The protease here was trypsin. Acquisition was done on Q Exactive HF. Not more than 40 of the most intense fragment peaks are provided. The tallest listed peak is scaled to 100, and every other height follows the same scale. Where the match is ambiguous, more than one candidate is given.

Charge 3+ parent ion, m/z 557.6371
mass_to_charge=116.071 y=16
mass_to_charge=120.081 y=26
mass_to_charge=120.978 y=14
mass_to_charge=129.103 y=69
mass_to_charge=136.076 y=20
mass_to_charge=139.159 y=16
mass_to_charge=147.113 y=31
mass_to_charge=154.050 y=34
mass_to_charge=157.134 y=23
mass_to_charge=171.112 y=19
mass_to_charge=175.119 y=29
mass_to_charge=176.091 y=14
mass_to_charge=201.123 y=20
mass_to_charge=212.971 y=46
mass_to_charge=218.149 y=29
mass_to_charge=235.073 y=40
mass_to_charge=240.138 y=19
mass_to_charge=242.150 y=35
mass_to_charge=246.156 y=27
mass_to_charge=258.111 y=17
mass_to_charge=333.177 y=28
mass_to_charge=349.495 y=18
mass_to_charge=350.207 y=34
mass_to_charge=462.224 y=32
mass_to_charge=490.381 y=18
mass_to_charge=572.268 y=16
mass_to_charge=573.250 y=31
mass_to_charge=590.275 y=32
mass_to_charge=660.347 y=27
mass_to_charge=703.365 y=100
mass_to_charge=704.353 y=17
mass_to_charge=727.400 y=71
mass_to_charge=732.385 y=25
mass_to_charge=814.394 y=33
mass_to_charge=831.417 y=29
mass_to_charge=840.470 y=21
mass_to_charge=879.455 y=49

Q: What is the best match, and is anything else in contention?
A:
#1 LKEQEVLQLQEDAK - near certain

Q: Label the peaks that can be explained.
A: 129.103 = y1-H2O | 147.113 = y1 | 201.123 = y2-NH3 | 218.149 = y2 | 242.150 = internal LQ | 333.177 = y3 | 462.224 = y4 | 572.268 = y5-H2O | 573.250 = y5-NH3 | 590.275 = y5 | 703.365 = y6 | 727.400 = b6 | 814.394 = y7-NH3 | 831.417 = y7 | 840.470 = b7

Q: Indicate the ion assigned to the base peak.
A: Ion y6 is the peak at m/z 703.365: the last 6 residues (LQEDAK), charge 1+.